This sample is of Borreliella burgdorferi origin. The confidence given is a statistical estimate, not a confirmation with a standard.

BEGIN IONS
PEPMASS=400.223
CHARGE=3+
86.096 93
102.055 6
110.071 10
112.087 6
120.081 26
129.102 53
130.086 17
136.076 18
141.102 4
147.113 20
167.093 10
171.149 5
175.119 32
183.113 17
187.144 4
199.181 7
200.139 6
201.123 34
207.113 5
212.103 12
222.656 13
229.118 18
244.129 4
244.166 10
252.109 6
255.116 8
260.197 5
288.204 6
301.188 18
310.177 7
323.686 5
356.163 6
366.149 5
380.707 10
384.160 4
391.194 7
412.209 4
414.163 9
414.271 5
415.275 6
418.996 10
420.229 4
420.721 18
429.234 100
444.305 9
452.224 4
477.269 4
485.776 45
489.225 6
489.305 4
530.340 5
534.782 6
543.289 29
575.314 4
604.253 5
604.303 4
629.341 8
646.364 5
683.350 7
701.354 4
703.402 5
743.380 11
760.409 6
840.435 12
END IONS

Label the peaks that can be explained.
imm(L/I) at 86.10 | imm(E) at 102.06 | imm(R-NH3) at 112.09 | y1 at 175.12 | a2 at 201.12 | b2 at 229.12 | y2 at 288.20 | y8-H2O++ at 420.23 | y8-NH3++ at 420.72 | y8++ at 429.23 | y9-NH3++ at 477.27 | y9++ at 485.78 | y10-NH3++ at 534.78 | y10++ at 543.29 | y6 at 743.38 | y8-NH3 at 840.44

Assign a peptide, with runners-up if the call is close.
IN(deam)IGGEPQTIR
Estimated confidence: good, 85%
Close rivals: none

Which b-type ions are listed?
b2.

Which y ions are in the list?
y1, y2, y6, y8, y9 and y10.